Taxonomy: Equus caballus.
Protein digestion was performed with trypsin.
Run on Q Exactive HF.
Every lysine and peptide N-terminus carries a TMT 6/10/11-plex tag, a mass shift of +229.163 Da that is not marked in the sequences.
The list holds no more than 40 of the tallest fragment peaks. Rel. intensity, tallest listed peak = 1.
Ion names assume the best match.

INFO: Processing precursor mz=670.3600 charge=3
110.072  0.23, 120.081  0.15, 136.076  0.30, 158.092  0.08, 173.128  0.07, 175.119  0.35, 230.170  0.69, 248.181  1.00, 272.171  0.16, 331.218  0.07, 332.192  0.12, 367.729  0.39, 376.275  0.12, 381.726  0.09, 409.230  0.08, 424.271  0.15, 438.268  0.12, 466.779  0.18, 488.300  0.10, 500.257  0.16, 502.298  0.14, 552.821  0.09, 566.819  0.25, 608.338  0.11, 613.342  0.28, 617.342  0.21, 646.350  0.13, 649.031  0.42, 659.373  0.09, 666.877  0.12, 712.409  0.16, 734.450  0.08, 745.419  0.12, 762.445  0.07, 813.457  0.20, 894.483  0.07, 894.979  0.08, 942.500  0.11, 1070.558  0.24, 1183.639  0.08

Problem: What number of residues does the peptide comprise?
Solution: 15 amino acid residues.

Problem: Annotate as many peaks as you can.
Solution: 230.17 intact tag, 649.03 parent-64^3, 175.12 y1, 136.08 immonium Y, 613.34 y5-64, 566.82 b8^2, 1070.56 y10-64, 617.34 b9^2, 813.46 y7-64, 466.78 b6^2, 500.26 y4-64, 712.41 y6-64, 502.30 b7^2, 646.35 b3-17, 666.88 b10^2, 745.42 b4-17, 438.27 b5^2, 332.19 b3^2, 942.50 y8-64, 608.34 b9-18^2, 381.73 b4^2, 734.45 a4, 158.09 y1-17, 1183.64 y11-64, 762.45 b4

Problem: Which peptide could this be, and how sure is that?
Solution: RYNVLGAETVLNQM[+15.9949]R
Assignment confidence: 99%

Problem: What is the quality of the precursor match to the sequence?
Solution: The computed m/z is 670.3648; the error is therefore -7.2 ppm.

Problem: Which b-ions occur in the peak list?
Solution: b3, b4, b5, b6, b7, b8, b9 and b10.

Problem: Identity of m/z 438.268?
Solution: m/z 438.268: b5^2, the first 5 residues (RYNVL), charge 2+.

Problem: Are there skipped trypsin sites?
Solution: The sequence shows 1: after R1.